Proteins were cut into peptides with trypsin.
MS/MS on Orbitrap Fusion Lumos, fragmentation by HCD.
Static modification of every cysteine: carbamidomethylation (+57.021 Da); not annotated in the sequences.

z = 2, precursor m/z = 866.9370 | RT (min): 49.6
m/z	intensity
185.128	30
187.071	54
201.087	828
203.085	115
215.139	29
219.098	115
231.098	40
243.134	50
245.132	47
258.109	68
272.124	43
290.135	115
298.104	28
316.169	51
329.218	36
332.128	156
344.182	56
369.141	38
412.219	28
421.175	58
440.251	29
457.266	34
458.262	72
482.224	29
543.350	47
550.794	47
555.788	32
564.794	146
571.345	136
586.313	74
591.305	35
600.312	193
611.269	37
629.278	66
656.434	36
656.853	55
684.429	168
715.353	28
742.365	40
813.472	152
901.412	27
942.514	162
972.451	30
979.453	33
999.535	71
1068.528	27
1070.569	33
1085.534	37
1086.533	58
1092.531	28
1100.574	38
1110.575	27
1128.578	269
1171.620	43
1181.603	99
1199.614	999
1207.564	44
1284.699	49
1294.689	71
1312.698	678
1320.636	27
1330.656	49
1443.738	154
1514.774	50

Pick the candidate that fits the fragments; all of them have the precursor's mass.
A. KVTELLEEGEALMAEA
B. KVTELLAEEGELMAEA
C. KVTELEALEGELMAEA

A
Matched ions (b and y): 18 for A, 14 for B and 13 for C.

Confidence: confident
Assigned peaks: 219.098 [y2+], 290.135 [y3+], 421.175 [y4+], 329.218 [b3+], 458.262 [b4+], 571.345 [b5+], 684.429 [b6+], 813.472 [b7+], 942.514 [b8+], 999.535 [b9+], 1128.578 [b10+], 564.794 [b10++], 1199.614 [b11+], 600.312 [b11++], 1312.698 [b12+], 656.853 [b12++], 1443.738 [b13+], 1514.774 [b14+], 201.087 [y2-H2O+], 272.124 [y3-H2O+], 440.251 [b4-H2O+], 1110.575 [b10-H2O+], 555.788 [b10-H2O++], 1181.603 [b11-H2O+], 591.305 [b11-H2O++], 1294.689 [b12-H2O+], 543.350 [a5+], 656.434 [a6+], 1171.620 [a11+], 1284.699 [a12+], 185.128 [int(AL)], 187.071 [int(EG)], 203.085 [int(MA)], 215.139 [int(EL-CO)], 231.098 [int(TE)], 243.134 [int(EL)], 245.132 [int(LM)], 258.109 [int(GEA)], 316.169 [int(ALM)], 332.128 [int(MAE)], 344.182 [int(TEL)], 457.266 [int(TELL)]